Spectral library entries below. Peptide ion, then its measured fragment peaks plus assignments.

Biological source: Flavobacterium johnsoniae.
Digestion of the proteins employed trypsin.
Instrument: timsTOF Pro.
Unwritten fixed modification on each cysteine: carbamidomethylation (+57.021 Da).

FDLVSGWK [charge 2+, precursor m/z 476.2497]
232.080	7.4
261.088	7.7
263.101	23.9 [b2]
264.170	2.6
276.134	7.1
288.169	7.1
333.187	8.7 [y2]
339.205	15.4
345.202	10.5 [y6++]
350.696	6.5
367.205	3.9
376.189	6.2 [b3]
390.215	10.7 [y3]
392.210	3.1
393.212	7.3
405.126	2.6
429.250	8.1
430.208	14.1 [internal-VSGW]
431.206	6.4
436.221	5.1
441.246	8.5
445.227	6.0
447.224	7.1
454.230	5.5
457.245	4.7 [b4-H2O]
469.242	3.5
478.248	20.9
484.236	5.8
499.294	3.9
508.239	8.0
515.282	4.6
520.348	6.0
523.260	5.9
541.233	11.6
544.266	6.1
558.297	4.6 [y5-H2O]
559.259	4.7
562.255	3.9
565.338	4.7
576.314	60.6 [y5]
579.278	28.8
600.853	4.9
611.343	5.2
612.322	4.1
620.413	5.7
628.367	23.6
645.333	6.0
652.396	5.1
667.333	4.9
675.271	4.8
689.400	100.0 [y6]
690.586	1.7
691.840	2.6
692.123	4.9
692.366	28.3
708.405	12.5
750.355	2.8
769.391	4.6
769.413	4.5
787.424	3.6
804.422	84.6 [y7]
819.443	5.0
839.436	4.1
925.508	5.0
Certainty: near certain